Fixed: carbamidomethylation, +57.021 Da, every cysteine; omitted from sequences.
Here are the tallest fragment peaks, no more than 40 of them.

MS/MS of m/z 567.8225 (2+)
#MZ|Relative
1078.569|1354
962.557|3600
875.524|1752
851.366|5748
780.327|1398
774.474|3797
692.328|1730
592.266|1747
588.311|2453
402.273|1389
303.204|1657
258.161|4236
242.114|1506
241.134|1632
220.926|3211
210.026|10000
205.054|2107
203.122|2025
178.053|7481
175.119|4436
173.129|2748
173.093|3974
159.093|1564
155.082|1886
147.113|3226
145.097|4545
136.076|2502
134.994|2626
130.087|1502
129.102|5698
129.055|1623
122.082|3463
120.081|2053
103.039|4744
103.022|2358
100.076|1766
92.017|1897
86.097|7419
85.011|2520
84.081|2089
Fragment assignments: 147.113 is y1; 303.204 is y3; 402.273 is y4; 774.474 is y8; 875.524 is y9; 962.557 is y10; 173.093 is b2; 129.102 is y1-H2O; 130.087 is y1-NH3; 155.082 is b2-H2O; 242.114 is b3-H2O; 145.097 is a2; 84.081 is immonium K-NH3; 86.097 is immonium L/I
Suggested sequence: ATSTGTTIVGVK - 0.99
Share of listed intensity explained: 36% | Bonds covered: 6 of 11 | Stretches of unproven order: A1-T2, G5-I8, G10-V11

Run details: Species listed for the study: Chlamydomonas reinhardtii and Saccharomyces cerevisiae. Sample conditions: material: cell lysate; medium: full medium with 2% glucose; extract: GFP-Trap co-immunoprecipitation, on-bead tryptic digest. The digest was prepared with trypsin. Instrument = Q Exactive HF. The software merged each recognised isotope cluster into one peak at charge 1.